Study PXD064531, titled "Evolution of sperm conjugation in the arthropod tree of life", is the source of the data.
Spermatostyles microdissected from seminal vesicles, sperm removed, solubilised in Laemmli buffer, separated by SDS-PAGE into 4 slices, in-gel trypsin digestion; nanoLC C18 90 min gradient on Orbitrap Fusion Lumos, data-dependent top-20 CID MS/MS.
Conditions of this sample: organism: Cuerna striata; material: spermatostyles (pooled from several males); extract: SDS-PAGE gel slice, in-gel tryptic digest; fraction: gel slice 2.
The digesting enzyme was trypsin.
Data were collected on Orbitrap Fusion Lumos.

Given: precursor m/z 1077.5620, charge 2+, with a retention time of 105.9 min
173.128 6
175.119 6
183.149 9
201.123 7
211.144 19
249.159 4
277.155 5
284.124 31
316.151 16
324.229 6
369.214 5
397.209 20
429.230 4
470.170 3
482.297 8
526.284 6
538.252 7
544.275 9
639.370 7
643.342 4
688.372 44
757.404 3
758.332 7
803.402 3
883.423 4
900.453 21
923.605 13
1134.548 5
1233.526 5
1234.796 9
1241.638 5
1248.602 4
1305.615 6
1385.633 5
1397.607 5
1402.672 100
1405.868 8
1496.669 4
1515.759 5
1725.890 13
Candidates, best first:
#1 SIDLPLLPGNSFPN(deam)NIGQTR (more likely than not)
#2 SIDLPLLPGNSFPNN(deam)IGQTR (less likely)
The site of the modification is ambiguous.
Observed mass: 2153.109 Da
Assigned peaks (best match): 173.13 a2 | 175.12 y1 | 183.15 int(LP-CO) | 201.12 b2 | 211.14 int(LP) | 316.15 b3 | 324.23 int(LPL) | 429.23 b4 | 526.28 b5 | 639.37 b6 | 688.37 y6 | 803.40 y7 | 883.42 y8-NH3 | 900.45 y8 | 1134.55 y10 | 1248.60 y11 | 1305.62 y12 | 1385.63 y13-NH3 | 1402.67 y13 | 1515.76 y14 | 1725.89 y16